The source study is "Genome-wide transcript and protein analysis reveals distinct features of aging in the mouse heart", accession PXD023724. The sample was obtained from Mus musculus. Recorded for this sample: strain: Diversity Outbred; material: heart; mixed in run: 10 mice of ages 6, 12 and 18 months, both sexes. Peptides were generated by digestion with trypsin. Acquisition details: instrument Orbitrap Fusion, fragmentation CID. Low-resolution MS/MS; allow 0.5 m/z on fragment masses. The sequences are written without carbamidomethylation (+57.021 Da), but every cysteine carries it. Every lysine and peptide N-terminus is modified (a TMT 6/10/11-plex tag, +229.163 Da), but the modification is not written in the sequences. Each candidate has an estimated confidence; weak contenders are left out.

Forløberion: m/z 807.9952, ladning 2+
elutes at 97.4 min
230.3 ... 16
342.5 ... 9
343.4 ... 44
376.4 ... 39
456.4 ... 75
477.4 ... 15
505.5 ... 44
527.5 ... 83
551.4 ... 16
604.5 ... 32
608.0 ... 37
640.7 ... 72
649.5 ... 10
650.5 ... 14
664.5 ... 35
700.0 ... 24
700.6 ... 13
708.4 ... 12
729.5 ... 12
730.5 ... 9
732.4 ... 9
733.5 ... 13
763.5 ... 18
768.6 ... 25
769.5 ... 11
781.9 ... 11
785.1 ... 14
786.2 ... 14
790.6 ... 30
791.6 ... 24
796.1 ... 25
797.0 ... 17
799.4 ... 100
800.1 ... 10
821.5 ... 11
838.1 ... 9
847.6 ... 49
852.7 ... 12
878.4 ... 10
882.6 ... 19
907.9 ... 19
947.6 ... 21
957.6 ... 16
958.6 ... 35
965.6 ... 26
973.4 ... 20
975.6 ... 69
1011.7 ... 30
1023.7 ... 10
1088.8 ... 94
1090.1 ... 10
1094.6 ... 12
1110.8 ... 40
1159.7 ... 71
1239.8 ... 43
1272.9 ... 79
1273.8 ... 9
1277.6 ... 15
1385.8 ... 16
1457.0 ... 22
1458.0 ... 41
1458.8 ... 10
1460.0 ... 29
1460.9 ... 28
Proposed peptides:
#1 ILAIQNEVEK	very high, 99%
Formula: C67[13C]8H129N15[15N]2O21
Calculated monoisotopic mass: 1613.9758 Da
Intensity explained: 60%
Species: Mus musculus
Measured neutral mass: 1613.976 Da
Peak annotations: 799.4 prec-H2O 2+; 1088.8 y7; 527.5 b3; 1272.9 y9; 456.4 b2; 640.7 b4; 1159.7 y8; 975.6 y6; 847.6 y5; 343.4 b1; 505.5 y2; 1239.8 b9; 1110.8 b8; 376.4 y1; 958.6 y6-NH3; 604.5 y3; 1011.7 b7; 768.6 b5; 882.6 b6; 957.6 y6-H2O; 733.5 y4; 769.5 b5 isotope; 1273.8 y9 isotope